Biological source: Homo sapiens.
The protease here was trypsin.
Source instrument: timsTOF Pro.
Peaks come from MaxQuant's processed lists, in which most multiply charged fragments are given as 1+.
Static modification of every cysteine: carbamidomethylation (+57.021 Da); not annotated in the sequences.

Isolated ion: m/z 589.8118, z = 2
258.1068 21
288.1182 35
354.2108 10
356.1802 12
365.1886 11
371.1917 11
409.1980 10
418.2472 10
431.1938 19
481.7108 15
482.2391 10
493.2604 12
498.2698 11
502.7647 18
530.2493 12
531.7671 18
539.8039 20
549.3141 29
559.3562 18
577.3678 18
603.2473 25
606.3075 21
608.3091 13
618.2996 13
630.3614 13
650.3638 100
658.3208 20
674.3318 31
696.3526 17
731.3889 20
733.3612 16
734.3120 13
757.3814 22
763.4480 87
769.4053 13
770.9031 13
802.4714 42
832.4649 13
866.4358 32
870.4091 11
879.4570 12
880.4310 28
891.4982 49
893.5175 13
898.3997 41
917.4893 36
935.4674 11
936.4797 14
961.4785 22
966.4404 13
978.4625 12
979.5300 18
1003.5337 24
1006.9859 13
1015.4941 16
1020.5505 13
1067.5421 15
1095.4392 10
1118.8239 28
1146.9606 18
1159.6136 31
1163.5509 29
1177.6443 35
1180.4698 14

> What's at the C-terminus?
Arginine, i.e. R.

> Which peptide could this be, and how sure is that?
SAEQLTNFLR, 99%

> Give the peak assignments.
650.3638 → y5
763.4480 → y6
891.4982 → y7
288.1182 → b3
549.3141 → y4
1003.5337 → y8-NH3
1020.5505 → y8
371.1917 → EQL internal
418.2472 → y3-NH3

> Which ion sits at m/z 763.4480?
The ion y6 accounts for m/z 763.4480: the last 6 residues (LTNFLR), charge 1+.

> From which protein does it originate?
Protein furry homolog (FRY, Q5TBA9), residues 1822 to 1831.

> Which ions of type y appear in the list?
y4, y5, y6, y7 and y8.